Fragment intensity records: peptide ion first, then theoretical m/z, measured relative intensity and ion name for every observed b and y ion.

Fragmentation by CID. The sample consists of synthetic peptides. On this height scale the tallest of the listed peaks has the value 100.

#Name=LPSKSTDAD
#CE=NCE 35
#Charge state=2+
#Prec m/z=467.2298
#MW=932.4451
M/Z  I  Annotation
205.082  2  y2
211.144  8  b2
365.193  2  b7²⁺
400.711  15  b8²⁺
410.688  100  y8²⁺
421.157  5  y4
426.271  2  b4
614.351  2  b6
636.284  2  y6
723.316  31  y7
729.378  6  b7
800.415  9  b8
820.368  19  y8

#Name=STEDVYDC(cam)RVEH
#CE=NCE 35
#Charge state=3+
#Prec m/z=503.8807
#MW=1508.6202
M/Z  I  Annotation
156.077  2  y1
189.087  10  b2
318.130  2  b3
350.663  56  y5²⁺
408.177  6  y6²⁺
433.157  4  b4
489.709  30  y7²⁺
532.225  4  b5
539.243  11  y8²⁺
540.289  9  y4
596.756  53  y9²⁺
661.278  100  y10²⁺
677.783  4  b11²⁺
695.288  1  b6
700.320  2  y5
711.801  7  y11²⁺
810.315  2  b7

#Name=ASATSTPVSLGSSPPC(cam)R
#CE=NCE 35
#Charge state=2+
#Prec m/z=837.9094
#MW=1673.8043
M/Z  I  Annotation
331.161  2  b4
432.202  3  y3
519.241  6  b6
529.255  94  y4
530.266  12  y10²⁺
578.793  3  y11²⁺
616.294  17  b7
629.316  3  y12²⁺
672.832  1  y13²⁺
703.319  10  y6
715.362  4  b8
723.356  7  y14²⁺
758.875  4  y15²⁺
760.341  46  y7
802.394  4  b9
873.425  9  y8
915.478  6  b10
960.457  30  y9
972.500  3  b11
1059.525  7  y10
1146.564  28  b13
1156.578  100  y11
1257.626  15  y12
1344.658  9  y13
1500.700  2  b16

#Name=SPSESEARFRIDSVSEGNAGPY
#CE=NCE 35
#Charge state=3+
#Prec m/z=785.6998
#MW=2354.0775
M/Z  I  Annotation
279.134  18  y2
336.155  10  y3
407.193  2  y4
578.257  4  y6
688.278  12  b7
707.299  2  y7
731.850  6  b13²⁺
794.332  4  y8
824.900  4  b15²⁺
889.421  8  b16²⁺
917.932  6  b17²⁺
974.953  34  b18²⁺
977.966  4  y18²⁺
1010.472  100  b19²⁺
1038.983  88  b20²⁺
1086.004  4  y20²⁺

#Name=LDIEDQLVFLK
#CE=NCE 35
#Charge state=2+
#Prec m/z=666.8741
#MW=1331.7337
M/Z  I  Annotation
229.118  9  b2
260.197  11  y2
342.202  9  b3
407.265  100  y3
471.245  13  b4
506.334  36  y4
552.819  72  y9²⁺
586.272  11  b5
610.332  2  y10²⁺
619.418  16  y5
714.330  9  b6
747.476  19  y6
827.415  22  b7
862.503  66  y7
926.483  62  b8
991.546  68  y8
1073.551  17  b9
1104.630  35  y9
1186.635  22  b10
1219.657  7  y10

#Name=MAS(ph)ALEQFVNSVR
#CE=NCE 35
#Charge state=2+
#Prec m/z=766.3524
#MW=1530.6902
M/Z  I  Annotation
274.187  9  y2
361.219  28  y3
370.083  6  b3
425.233  2  y7²⁺
441.120  1  b4
475.262  92  y4
489.754  3  y8²⁺
546.296  6  y9²⁺
554.204  8  b5
574.331  56  y5
581.814  16  y10²⁺
665.314  7  y11²⁺
683.247  6  b6
700.832  13  y12²⁺
721.399  82  y6
811.306  11  b7
849.458  77  y7
958.374  8  b8
978.500  100  y8
1057.442  12  b9
1091.584  27  y9
1162.621  11  y10
1171.485  16  b10
1258.517  8  b11
1329.620  5  y11
1357.586  6  b12

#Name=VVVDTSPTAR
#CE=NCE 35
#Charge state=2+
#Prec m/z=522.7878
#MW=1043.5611
M/Z  I  Annotation
175.119  7  y1
199.144  29  b2
246.156  1  y2
298.213  10  b3
316.672  1  y6²⁺
374.185  2  y7²⁺
413.239  11  b4
423.719  21  y8²⁺
444.257  24  y4
473.254  11  y9²⁺
514.287  50  b5
531.289  20  y5
601.319  9  b6
632.336  20  y6
698.372  2  b7
747.363  39  y7
799.420  2  b8
846.432  100  y8
870.457  5  b9
945.500  2  y9

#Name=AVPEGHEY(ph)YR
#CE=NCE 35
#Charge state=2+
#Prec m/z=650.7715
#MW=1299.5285
M/Z  I  Annotation
452.671  2  y6²⁺
517.192  1  y7²⁺
565.719  100  y8²⁺
581.212  1  y3
710.255  1  y4
847.313  1  y5
904.335  3  y6
1130.430  3  y8